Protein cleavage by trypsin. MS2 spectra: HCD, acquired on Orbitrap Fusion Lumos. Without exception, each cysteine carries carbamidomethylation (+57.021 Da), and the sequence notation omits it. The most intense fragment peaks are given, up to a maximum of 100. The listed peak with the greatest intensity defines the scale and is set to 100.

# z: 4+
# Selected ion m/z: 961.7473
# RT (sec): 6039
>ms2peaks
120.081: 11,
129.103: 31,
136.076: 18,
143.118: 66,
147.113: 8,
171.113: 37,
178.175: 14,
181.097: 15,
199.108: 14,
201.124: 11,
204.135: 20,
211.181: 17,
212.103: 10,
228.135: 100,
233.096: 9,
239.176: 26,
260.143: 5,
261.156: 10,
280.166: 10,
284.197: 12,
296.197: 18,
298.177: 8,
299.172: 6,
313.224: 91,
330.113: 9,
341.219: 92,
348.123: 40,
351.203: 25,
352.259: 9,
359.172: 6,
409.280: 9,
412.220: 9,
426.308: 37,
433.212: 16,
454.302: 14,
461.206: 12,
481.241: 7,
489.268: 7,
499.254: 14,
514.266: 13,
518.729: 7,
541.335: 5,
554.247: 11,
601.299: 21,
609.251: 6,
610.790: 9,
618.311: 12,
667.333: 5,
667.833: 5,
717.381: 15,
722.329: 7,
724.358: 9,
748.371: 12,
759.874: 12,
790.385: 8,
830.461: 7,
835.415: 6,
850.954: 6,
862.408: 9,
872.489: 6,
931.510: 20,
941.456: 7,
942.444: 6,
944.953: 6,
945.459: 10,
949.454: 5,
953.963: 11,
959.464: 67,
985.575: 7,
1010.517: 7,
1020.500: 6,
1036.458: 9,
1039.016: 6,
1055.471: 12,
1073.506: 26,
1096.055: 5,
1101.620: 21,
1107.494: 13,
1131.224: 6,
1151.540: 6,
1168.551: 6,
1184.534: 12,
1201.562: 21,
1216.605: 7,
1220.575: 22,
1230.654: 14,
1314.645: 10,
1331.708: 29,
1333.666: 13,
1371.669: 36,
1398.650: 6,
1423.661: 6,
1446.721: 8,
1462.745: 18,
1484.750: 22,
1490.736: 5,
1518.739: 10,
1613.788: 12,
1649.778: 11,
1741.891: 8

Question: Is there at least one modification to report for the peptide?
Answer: No.

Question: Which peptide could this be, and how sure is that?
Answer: GIGLIPTVNSPGHMDAILNAMKELGIQNPNFSYFGK (prob. 99%)

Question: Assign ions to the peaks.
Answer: 147.11 = y1, 204.14 = y2, 351.20 = y3, 514.27 = y4, 601.30 = y5, 748.37 = y6, 862.41 = y7, 959.46 = y8, 1073.51 = y9, 1201.56 = y10, 1314.65 = y11, 1371.67 = y12, 1484.75 = y13, 1613.79 = y14, 1741.89 = y15, 1446.72 = y26 2+, 171.11 = b2, 228.14 = b3, 341.22 = b4, 454.30 = b5, 129.10 = y1-H2O, 941.46 = y8-H2O, 942.44 = y8-NH3, 1184.53 = y10-NH3, 1020.50 = y18-H2O 2+, 143.12 = a2, 313.22 = a4, 426.31 = a5, 181.10 = internal-PT-H2O, 199.11 = internal-PT, 201.12 = internal-TV, 212.10 = internal-NP, 260.14 = internal-MK, 280.17 = internal-PTV-H2O, 284.20 = internal-IGL, 298.18 = internal-PTV, 299.17 = internal-LNA, 359.17 = internal-PNF, 412.22 = internal-PTVN, 499.25 = internal-PTVNS, 120.08 = imm. F, 136.08 = imm. Y
Further peaks fit a co-eluting peptide: MTDIMTEGITIVEDINK (2+, m/z 961.97): 233.10 = b2, 261.16 = y2, 348.12 = b3, 461.21 = b4, 489.27 = y4, 618.31 = y5, 717.38 = y6, 830.46 = y7, 931.51 = y8, 1101.62 = y10, 1230.65 = y11, 1331.71 = y12, 1462.75 = y13